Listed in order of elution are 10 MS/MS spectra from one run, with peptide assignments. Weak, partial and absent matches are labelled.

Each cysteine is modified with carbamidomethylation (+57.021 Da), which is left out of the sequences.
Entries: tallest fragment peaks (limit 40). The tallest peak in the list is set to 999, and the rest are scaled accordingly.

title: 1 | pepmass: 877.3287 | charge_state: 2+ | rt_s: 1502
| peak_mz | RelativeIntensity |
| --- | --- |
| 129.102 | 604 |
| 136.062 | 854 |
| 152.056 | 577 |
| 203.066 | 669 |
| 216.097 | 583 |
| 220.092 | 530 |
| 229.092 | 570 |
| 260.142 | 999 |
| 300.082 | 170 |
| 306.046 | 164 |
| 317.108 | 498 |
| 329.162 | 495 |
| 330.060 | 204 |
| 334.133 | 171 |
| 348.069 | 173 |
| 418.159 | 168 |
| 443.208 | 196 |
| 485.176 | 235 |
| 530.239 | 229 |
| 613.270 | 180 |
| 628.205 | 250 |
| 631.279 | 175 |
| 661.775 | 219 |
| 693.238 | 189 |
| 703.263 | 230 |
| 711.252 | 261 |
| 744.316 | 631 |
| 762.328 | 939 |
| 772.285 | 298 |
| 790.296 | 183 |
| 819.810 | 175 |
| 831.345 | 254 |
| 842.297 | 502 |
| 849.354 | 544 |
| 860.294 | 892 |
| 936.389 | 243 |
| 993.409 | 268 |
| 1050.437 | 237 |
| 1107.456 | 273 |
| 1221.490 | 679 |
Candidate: KMS(+79.97)GGSTMSSGGGNTNNS (highly likely)
Elemental formula: C61H105N22O32PS2
From protein: LIM domain-binding protein 1 (LDB1, Q86U70)
Specificity: one end was not made by the enzyme
Ion assignments: 220.092 [y2], 334.133 [y3], 260.142 [b2], 628.205 [b6], 860.294 [b8], 203.066 [y2-NH3], 317.108 [y3-NH3], 418.159 [y4-NH3], 703.263 [y8-NH3], 790.296 [y9-NH3], 329.162 [b3-H3PO4], 443.208 [b5-H3PO4], 530.239 [b6-H3PO4], 631.279 [b7-H3PO4], 711.252 [b7-H2O], 762.328 [b8-H3PO4], 842.297 [b8-H2O], 849.354 [b9-H3PO4], 936.389 [b10-H3PO4], 993.409 [b11-H3PO4], 1050.437 [b12-H3PO4], 1107.456 [b13-H3PO4], 1221.490 [b14-H3PO4], 661.775 [b15-H3PO4^2], 216.097 [int NT], 229.092 [int NN]

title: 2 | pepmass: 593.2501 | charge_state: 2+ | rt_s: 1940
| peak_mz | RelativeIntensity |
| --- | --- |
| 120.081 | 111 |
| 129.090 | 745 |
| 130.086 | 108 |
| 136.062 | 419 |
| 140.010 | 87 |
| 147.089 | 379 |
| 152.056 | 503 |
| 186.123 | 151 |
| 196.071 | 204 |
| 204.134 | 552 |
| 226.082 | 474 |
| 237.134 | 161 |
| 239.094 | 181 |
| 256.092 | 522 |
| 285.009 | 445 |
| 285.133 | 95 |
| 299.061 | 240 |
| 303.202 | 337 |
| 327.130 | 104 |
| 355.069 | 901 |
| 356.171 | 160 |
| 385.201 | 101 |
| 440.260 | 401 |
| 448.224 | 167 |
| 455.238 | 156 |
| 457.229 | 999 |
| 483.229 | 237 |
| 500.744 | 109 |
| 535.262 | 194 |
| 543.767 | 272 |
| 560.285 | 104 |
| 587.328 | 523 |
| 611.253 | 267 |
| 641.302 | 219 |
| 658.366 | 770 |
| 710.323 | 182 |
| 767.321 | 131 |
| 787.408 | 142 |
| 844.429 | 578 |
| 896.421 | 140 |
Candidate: SSS(+79.97)GEAFHVGK (highly likely); alternatively SS(+79.97)SGEAFHVGK (less likely)
Elemental formula: C47H73N14O20P
From protein: Alpha-2-HS-glycoprotein (AHSG, P12763)
Specificity: one end was not made by the enzyme
Ion assignments, taking the likeliest candidate: 204.134 [y2], 303.202 [y3], 440.260 [y4], 587.328 [y5], 658.366 [y6], 787.408 [y7], 844.429 [y8], 130.086 [y1-NH3], 186.123 [y2-H2O], 385.201 [y7-H2O^2], 457.229 [y9-H3PO4^2], 500.744 [y10-H3PO4^2], 356.171 [int AFH], 455.238 [int AFHV], 120.081 [F immonium]

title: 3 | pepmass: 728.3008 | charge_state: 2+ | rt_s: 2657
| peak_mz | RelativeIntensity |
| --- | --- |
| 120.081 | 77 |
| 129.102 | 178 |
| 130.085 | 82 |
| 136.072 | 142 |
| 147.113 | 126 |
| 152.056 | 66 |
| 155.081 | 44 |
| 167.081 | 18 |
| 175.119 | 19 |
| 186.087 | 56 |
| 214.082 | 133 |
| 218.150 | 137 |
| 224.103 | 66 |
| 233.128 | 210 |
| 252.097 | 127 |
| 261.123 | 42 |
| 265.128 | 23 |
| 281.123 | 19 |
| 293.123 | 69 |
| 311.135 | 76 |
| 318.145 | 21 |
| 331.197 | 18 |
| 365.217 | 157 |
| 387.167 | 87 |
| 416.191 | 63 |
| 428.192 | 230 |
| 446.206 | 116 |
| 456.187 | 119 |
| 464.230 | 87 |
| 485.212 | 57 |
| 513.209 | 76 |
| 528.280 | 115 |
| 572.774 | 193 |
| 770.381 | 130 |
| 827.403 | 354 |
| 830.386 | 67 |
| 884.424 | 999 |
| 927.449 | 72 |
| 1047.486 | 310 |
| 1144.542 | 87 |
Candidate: SS(+79.97)GPYGGGGQYFAK (more likely than not); alternatively S(+79.97)SGPYGGGGQYFAK (less likely)
Ion assignments, taking the likeliest candidate: 147.113 [y1], 218.150 [y2], 365.217 [y3], 528.280 [y4], 770.381 [y7], 827.403 [y8], 884.424 [y9], 1047.486 [y10], 1144.542 [y11], 572.774 [y11^2], 129.102 [y1-H2O], 130.085 [y1-NH3], 214.082 [b3-H3PO4], 311.135 [b4-H3PO4], 155.081 [int GP], 186.087 [int GQ], 233.128 [int PY-CO], 261.123 [int PY], 318.145 [int GPY], 120.081 [F immonium]

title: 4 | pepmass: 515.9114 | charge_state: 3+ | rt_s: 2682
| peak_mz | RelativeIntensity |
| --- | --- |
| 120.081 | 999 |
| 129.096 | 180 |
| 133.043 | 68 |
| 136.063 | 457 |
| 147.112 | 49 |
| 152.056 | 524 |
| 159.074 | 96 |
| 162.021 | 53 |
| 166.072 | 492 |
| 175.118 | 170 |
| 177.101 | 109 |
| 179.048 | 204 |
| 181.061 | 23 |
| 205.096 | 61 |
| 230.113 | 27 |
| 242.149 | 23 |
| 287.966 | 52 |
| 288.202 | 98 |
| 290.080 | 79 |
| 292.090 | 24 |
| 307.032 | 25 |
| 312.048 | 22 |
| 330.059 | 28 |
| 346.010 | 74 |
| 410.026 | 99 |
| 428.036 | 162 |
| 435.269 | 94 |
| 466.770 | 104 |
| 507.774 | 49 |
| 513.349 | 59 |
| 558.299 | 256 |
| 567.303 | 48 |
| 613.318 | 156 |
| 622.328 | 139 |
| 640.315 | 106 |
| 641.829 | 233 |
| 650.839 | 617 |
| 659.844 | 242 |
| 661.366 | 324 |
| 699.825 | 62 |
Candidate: FGQTNRT(+79.97)PEFLR (highly likely)
Elemental formula: C65H101N20O22P
From protein: Elongation factor 1-gamma (EEF1G, P26641)
Specificity: one end was not made by the enzyme
Ion assignments: 175.118 [y1], 288.202 [y2], 435.269 [y3], 661.366 [y5], 699.825 [y11^2], 205.096 [b2], 507.774 [y8-H3PO4^2], 558.299 [y9-H3PO4^2], 622.328 [y10-H3PO4^2], 650.839 [y11-H3PO4^2], 177.101 [a2], 230.113 [int QT], 120.081 [F immonium]

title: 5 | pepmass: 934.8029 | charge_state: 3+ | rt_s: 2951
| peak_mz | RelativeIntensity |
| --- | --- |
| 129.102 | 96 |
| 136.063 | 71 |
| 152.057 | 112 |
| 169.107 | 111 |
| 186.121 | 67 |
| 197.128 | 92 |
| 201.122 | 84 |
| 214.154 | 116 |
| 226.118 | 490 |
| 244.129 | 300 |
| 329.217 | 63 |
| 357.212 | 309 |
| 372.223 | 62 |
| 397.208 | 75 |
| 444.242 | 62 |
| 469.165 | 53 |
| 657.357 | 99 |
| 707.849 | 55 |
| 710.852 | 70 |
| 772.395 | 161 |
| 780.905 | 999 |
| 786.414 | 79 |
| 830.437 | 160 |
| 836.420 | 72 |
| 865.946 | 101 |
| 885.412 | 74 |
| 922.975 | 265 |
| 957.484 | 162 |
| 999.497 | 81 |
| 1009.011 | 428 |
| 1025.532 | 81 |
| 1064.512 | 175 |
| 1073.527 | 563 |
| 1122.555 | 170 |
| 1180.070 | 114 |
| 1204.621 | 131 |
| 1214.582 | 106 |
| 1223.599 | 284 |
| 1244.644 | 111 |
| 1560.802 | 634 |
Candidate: (+43.01)-SLLSNVEGDNAVPMQHNNRPTQPLK (about even)
Ion assignments: 1560.802 [y13], 780.905 [y13^2], 830.437 [y14^2], 865.946 [y15^2], 922.975 [y16^2], 1009.011 [y18^2], 1073.527 [y19^2], 1180.070 [y21^2], 244.129 [b2], 357.212 [b3], 444.242 [b4], 657.357 [b6], 786.414 [b7], 1223.599 [b22^2], 129.102 [y1-H2O], 772.395 [y13-NH3^2], 1064.512 [y19-H2O^2], 226.118 [b2-H2O], 1214.582 [b22-H2O^2], 329.217 [a3], 197.128 [int VP], 201.122 [int LS]

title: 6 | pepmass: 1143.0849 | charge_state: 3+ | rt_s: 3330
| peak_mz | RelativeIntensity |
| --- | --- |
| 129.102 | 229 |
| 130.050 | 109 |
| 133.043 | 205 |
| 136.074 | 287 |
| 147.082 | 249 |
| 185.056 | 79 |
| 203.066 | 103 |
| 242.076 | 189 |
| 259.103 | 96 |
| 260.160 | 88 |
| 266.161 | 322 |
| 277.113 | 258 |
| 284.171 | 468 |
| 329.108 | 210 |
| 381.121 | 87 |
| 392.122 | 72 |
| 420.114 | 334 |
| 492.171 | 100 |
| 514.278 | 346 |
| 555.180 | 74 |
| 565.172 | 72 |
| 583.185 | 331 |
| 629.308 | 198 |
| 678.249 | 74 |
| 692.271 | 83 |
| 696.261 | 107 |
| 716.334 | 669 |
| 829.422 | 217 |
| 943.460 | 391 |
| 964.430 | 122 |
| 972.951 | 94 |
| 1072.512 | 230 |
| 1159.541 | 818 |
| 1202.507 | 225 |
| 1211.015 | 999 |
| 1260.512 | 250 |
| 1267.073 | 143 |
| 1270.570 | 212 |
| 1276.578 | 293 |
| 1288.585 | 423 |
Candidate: DSGCYIS(+79.97)S(+79.97)GNS(+79.97)DNGKEDLESENLSDMVHK (highly likely)
Elemental formula: C127H202N37O64P3S2
From protein: SAM domain-containing protein SAMSN-1 (SAMSN1, Q9NSI8)
Ion assignments: 284.171 [y2], 514.278 [y4], 629.308 [y5], 716.334 [y6], 829.422 [y7], 943.460 [y8], 1072.512 [y9], 1159.541 [y10], 1288.585 [y11], 972.951 [y17^2], 203.066 [b2], 420.114 [b4], 583.185 [b5], 696.261 [b6], 129.102 [y1-H2O], 266.161 [y2-H2O], 1270.570 [y11-H2O], 964.430 [y17-NH3^2], 185.056 [b2-H2O], 242.076 [b3-H2O], 565.172 [b5-H2O], 678.249 [b6-H2O], 392.122 [a4], 381.121 [int GCY], 133.043 [C(cam) immonium], 136.074 [Y immonium]

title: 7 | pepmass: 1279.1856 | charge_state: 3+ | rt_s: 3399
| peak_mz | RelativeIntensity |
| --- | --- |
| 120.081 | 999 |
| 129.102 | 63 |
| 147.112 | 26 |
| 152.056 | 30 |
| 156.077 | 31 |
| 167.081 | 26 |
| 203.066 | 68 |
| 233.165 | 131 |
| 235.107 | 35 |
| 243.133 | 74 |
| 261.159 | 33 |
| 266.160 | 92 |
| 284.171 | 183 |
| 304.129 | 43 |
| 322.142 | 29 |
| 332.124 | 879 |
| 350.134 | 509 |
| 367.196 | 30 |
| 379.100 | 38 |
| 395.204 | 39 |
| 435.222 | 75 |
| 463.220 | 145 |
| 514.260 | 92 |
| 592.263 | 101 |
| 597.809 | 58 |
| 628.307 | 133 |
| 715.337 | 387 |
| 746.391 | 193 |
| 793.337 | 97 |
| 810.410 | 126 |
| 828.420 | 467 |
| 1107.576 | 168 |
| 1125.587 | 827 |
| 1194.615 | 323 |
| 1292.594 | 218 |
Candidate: DSFIENSSS(+79.97)NCTSGSSKPNS(+79.97)PSIS(+79.97)PSILSNTEHK (less likely); alternatively DSFIENSS(+79.97)SNCTSGSSKPNS(+79.97)PSIS(+79.97)PSILSNTEHK (less likely); alternatively DSFIENSSS(+79.97)NCTSGSS(+79.97)KPNSPSIS(+79.97)PSILSNTEHK (less likely); alternatively DSFIENSSS(+79.97)NCTS(+79.97)GSSKPNSPSIS(+79.97)PSILSNTEHK (less likely)
Ion assignments, taking the likeliest candidate: 147.112 [y1], 284.171 [y2], 514.260 [y4], 628.307 [y5], 715.337 [y6], 828.420 [y7], 1125.587 [y10], 1292.594 [y11], 203.066 [b2], 350.134 [b3], 463.220 [b4], 592.263 [b5], 793.337 [b7], 129.102 [y1-H2O], 266.160 [y2-H2O], 395.204 [y3-H2O], 810.410 [y7-H2O], 1107.576 [y10-H2O], 1194.615 [y11-H3PO4], 597.809 [y11-H3PO4^2], 746.391 [y14-H3PO4^2], 332.124 [b3-H2O], 322.142 [a3], 435.222 [a4], 233.165 [int FI-CO], 235.107 [int SF], 243.133 [int IE], 261.159 [int FI], 379.100 [int PNS(+79.97)], 120.081 [F immonium]

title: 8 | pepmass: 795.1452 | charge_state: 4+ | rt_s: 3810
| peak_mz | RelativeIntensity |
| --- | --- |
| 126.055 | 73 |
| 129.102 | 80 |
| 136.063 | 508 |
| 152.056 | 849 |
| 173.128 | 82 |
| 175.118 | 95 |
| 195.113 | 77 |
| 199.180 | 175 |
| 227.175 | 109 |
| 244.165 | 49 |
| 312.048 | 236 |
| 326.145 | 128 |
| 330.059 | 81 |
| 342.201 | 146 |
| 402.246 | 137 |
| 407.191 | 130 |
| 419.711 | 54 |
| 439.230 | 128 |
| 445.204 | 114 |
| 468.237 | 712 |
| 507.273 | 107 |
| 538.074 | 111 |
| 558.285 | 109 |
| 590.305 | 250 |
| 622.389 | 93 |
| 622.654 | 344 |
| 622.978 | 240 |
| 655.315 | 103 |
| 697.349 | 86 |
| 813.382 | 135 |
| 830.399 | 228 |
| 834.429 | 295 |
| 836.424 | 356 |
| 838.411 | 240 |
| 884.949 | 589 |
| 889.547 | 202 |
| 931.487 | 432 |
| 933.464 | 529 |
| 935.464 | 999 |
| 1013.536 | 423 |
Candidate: LLDYPNNLLSAPPPDVT(+79.97)QLTPPSHDLNR (about even); alternatively LLDYPNNLLSAPPPDVTQLT(+79.97)PPSHDLNR (about even)
From protein: Ankyrin repeat domain-containing protein 17 (ANKRD17, O75179)
Ion assignments, taking the likeliest candidate: 175.118 [y1], 402.246 [y3], 838.411 [y7], 419.711 [y7^2], 935.464 [y8], 468.237 [y8^2], 655.315 [y17^3], 227.175 [b2], 342.201 [b3], 830.399 [b7], 836.424 [y15-H3PO4^2], 884.949 [y16-H3PO4^2], 813.382 [b7-NH3], 199.180 [a2], 195.113 [int PP], 326.145 [int PNN], 407.191 [int PPPD], 439.230 [int PNNL]

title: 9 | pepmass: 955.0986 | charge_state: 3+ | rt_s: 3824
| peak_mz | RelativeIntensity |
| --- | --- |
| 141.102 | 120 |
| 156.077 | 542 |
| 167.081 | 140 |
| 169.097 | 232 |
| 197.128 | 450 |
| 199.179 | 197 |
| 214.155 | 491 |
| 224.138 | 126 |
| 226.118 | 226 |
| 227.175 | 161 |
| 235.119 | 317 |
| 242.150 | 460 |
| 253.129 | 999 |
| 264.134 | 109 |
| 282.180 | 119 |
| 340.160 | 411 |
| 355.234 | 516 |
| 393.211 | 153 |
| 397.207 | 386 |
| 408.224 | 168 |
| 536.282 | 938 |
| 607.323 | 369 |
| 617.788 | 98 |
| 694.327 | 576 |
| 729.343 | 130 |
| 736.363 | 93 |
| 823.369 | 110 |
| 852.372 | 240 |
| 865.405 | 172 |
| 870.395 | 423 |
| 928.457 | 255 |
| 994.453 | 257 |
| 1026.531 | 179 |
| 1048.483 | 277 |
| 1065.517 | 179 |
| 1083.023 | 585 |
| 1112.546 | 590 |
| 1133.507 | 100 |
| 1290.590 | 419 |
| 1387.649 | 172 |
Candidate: QLPALDGSLMGPES(+79.97)PPAQEEEAPVSPH (highly likely)
Elemental formula: C120H188N31O46PS
From protein: Protein KRI1 homolog (KRI1, Q8N9T8)
Specificity: one end was not made by the enzyme
Ion assignments: 156.077 [y1], 253.129 [y2], 340.160 [y3], 536.282 [y5], 607.323 [y6], 736.363 [y7], 865.405 [y8], 994.453 [y9], 1290.590 [y12], 1387.649 [y13], 694.327 [y13^2], 242.150 [b2], 1026.531 [b10], 235.119 [y2-H2O], 870.395 [y17-H3PO4^2], 224.138 [b2-H2O], 393.211 [b4-NH3], 214.155 [a2], 141.102 [int PA-CO], 169.097 [int PA], 197.128 [int PV], 282.180 [int LPA], 397.207 [int PALD]

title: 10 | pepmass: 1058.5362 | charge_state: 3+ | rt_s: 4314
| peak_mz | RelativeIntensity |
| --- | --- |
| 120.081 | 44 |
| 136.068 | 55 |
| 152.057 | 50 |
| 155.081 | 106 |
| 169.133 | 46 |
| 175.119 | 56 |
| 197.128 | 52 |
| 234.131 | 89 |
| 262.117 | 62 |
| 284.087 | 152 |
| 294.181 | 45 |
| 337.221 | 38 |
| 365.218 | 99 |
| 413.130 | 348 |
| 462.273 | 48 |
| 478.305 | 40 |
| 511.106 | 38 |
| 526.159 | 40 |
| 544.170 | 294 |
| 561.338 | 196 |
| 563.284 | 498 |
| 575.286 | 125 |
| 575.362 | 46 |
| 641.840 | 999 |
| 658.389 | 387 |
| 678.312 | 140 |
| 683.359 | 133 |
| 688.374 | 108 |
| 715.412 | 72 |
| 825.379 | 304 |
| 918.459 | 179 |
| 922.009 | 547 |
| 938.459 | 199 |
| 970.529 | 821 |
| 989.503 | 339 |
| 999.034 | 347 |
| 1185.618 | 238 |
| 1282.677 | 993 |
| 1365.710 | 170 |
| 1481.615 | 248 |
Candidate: NFSGTASTSLLGPPPGLLT(+79.97)PPVATELSQNAR (highly likely)
Elemental formula: C136H222N37O48P
From protein: Cell cycle and apoptosis regulator protein 2 (CCAR2, Q8N163)
Ion assignments: 175.119 [y1], 575.286 [y5], 688.374 [y6], 918.459 [y8], 989.503 [y9], 1185.618 [y11], 1282.677 [y12], 641.840 [y12^2], 262.117 [b2], 1365.710 [y13-H3PO4], 683.359 [y13-H3PO4^2], 922.009 [y18-H3PO4^2], 970.529 [y19-H3PO4^2], 999.034 [y20-H3PO4^2], 155.081 [int GP], 169.133 [int PV-CO], 197.128 [int PV], 294.181 [int PPV], 365.218 [int LGPP], 462.273 [int PPPGL], 478.305 [int PPGLL], 120.081 [F immonium]

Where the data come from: Biological source: Homo sapiens. Sample conditions: material: cancer cell line. Peptides were generated by digestion with trypsin. Source instrument: Q Exactive Plus.